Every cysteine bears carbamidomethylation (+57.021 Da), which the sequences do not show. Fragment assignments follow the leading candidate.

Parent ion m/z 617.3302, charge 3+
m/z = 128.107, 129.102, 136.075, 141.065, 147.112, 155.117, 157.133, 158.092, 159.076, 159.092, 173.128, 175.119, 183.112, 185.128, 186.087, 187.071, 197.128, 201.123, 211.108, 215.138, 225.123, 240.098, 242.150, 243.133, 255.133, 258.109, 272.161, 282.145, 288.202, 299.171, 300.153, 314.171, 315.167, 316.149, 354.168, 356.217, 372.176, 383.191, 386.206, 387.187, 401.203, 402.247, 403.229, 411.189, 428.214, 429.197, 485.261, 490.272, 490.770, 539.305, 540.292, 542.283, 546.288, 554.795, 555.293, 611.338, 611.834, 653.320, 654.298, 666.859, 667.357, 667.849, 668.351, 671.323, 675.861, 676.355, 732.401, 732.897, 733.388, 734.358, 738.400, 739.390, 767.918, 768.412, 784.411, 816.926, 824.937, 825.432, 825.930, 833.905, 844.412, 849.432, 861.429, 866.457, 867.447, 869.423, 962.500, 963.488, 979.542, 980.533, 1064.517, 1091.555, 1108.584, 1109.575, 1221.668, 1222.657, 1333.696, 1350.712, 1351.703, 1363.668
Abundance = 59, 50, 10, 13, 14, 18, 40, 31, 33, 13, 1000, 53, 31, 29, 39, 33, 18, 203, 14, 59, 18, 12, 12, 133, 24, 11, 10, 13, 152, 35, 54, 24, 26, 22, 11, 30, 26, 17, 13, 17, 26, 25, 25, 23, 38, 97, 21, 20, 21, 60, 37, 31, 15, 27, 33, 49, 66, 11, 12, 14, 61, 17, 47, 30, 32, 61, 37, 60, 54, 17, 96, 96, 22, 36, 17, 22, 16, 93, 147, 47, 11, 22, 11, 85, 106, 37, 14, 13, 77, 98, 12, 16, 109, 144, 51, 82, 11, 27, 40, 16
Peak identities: {"175.12": "y1", "288.20": "y2", "403.23": "y3", "540.29": "y4", "668.35": "y5", "739.39": "y6", "867.45": "y7", "980.53": "y8", "490.77": "y8 2+", "1109.58": "y9", "555.29": "y9 2+", "1222.66": "y10", "611.83": "y10 2+", "1351.70": "y11", "676.36": "y11 2+", "732.90": "y12 2+", "768.41": "y13 2+", "825.43": "y14 2+", "201.12": "b2", "315.17": "b3", "386.21": "b4", "158.09": "y1-NH3", "1091.56": "y9-H2O", "546.29": "y9-H2O 2+", "1333.70": "y11-H2O", "667.36": "y11-H2O 2+", "667.85": "y11-NH3 2+", "816.93": "y14-NH3 2+", "866.46": "y15-NH3 2+", "183.11": "b2-H2O", "173.13": "a2", "157.13": "int AL-CO", "185.13": "int AL", "186.09": "int NA", "215.14": "int LE-CO", "225.12": "int LE-H2O", "242.15": "int LQ", "243.13": "int LE", "299.17": "int NAL", "314.17": "int ALE", "354.17": "int EIE-H2O", "356.22": "int LEI", "372.18": "int EIE", "428.21": "int NALE", "485.26": "int LEIE", "825.93": "y14 2+ isotope"}
Best hit: TVNALEIELQAQHN(+0.98)LR (60%) / TVNALEIELQAQ(+0.98)HNLR (30%) / TVNALEIELQ(+0.98)AQHNLR (5%)
Positional isomers that this scan does not fully resolve.
Observed mass: 1848.969 Da

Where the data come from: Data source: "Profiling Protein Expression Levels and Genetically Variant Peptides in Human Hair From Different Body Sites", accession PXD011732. Species of origin: Homo sapiens. Enzymatic digestion was performed using trypsin. Acquisition: HCD on Q Exactive.